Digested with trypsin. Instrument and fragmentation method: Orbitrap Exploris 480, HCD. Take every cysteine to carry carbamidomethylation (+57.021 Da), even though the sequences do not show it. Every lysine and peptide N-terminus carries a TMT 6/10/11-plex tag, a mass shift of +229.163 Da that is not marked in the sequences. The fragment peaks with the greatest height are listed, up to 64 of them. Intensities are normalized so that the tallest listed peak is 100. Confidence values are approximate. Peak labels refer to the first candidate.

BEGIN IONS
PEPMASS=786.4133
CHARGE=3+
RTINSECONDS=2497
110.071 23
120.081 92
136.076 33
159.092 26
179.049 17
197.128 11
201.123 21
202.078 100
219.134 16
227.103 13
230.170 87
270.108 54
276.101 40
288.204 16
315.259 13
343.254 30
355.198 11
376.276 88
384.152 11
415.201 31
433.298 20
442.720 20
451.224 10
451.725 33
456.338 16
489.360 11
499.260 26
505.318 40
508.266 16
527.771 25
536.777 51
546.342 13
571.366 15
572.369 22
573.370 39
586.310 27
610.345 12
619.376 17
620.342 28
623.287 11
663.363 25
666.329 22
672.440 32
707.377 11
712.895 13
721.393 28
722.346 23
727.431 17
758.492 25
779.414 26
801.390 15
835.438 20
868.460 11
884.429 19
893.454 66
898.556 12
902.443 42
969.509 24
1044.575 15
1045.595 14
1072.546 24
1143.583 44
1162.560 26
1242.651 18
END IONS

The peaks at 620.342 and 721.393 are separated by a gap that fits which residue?
Subtraction gives 101.051, which matches the residue mass of threonine (T) (101.048).

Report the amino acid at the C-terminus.
K = lysine.

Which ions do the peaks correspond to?
y1 (376.276), y2 (505.318), y3 (620.342), y4 (721.393), y5 (868.460), y6 (969.509), b4 (666.329), b5 (779.414), b6 (893.454), b9 (1162.560), int. PGD (270.108), int. NPGD (384.152), Imm-F (120.081), Imm-Y (136.076), cleaved tag (230.170)

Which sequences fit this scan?
1. EGSYLNPGDILTFTN(deam)EK 99%

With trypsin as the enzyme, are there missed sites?
No site was missed.